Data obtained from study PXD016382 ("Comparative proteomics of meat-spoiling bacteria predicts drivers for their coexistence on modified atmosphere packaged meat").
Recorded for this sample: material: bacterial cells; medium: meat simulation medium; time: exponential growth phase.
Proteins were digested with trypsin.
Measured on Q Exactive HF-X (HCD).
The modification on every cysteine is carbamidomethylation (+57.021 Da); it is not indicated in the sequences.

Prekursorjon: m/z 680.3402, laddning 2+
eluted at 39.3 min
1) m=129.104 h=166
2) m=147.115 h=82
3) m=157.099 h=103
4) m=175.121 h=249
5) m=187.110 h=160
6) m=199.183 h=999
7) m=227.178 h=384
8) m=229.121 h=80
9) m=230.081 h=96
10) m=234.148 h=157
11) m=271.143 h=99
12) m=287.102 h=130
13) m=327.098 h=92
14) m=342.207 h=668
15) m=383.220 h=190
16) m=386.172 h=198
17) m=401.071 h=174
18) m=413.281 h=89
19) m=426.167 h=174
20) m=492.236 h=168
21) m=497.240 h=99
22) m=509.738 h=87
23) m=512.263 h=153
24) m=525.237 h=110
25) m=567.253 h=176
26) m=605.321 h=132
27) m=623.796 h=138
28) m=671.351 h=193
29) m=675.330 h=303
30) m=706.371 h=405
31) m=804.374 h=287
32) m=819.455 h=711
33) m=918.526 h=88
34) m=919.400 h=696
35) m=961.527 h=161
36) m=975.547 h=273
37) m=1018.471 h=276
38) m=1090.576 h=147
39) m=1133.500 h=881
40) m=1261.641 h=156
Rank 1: LLDVDEYEAHR
Est. probability: 99%
Mods: none; Elemental formula: C59H90N16O21; Theoretical neutral mass: 1358.6466 Da; Precursor mass error: +14.1 ppm; Neutral mass: 1358.666 Da; Order taken from the database: A9-H10
Fragment ions: 175.121 (y(1)+), 199.183 (a(2)+), 227.178 (b(2)+), 229.121 (int(LD)), 342.207 (b(3)+), 383.220 (y(3)+), 509.738 (y(8)++), 512.263 (y(4)+), 567.253 (y(9)++), 623.796 (y(10)++), 675.330 (y(5)+), 804.374 (y(6)+), 919.400 (y(7)+), 1018.471 (y(8)+), 1133.500 (y(9)+)